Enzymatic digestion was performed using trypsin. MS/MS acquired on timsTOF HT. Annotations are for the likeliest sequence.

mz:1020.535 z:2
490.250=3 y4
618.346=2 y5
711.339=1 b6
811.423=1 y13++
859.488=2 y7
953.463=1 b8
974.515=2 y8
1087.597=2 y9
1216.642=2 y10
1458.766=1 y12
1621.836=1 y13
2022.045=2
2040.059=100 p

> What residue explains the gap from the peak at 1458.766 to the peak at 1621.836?
The spacing comes out at 163.070. That corresponds to tyrosine (Y), residue mass 163.063.

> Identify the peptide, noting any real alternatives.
{"AFSLYELELDQIKN(+0.98)DLK": "95%"}

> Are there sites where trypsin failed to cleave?
Cleavage was missed after K13, for a total of 1.